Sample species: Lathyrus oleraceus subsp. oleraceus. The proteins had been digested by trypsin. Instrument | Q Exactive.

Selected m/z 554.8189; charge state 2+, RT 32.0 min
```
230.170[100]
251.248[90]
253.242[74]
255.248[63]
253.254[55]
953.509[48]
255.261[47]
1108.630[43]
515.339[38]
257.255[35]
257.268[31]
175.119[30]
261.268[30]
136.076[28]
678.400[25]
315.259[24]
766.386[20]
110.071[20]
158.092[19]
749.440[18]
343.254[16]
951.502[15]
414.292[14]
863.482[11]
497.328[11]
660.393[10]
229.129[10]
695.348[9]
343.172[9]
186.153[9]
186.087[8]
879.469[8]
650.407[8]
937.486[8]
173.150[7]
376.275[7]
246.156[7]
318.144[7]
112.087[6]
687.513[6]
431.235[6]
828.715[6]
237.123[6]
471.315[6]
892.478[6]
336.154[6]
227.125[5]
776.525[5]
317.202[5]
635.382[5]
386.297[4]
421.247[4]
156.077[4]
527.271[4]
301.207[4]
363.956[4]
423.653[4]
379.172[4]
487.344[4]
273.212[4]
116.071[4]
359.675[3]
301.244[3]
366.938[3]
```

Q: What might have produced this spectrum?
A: [+229.1629]-IATYANAR
ID confidence: 99%
Alternative assignments: none close

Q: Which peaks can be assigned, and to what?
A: 112.087 [imm. R-17]; 136.076 [imm. Y]; 158.092 [y1-17]; 175.119 [y1]; 229.129 [y2-17]; 230.170 [cleaved tag]; 246.156 [y2]; 315.259 [a1]; 318.144 [int. ATY-18]; 336.154 [int. ATY]; 343.172 [y3-17]; 343.254 [b1]; 386.297 [a2]; 414.292 [b2]; 431.235 [y4]; 487.344 [a3]; 497.328 [b3-18]; 515.339 [b3]; 650.407 [a4]; 660.393 [b4-18]; 678.400 [b4]; 695.348 [y6]; 749.440 [b5]; 766.386 [y7]; 863.482 [b6]; 1108.630 [precursor]

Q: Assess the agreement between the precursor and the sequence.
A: Using the theoretical m/z of 554.8193, one obtains an error of -0.6 ppm.

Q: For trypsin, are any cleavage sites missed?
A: There are none.

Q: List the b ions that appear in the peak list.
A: b1, b2, b3, b4, b5 and b6.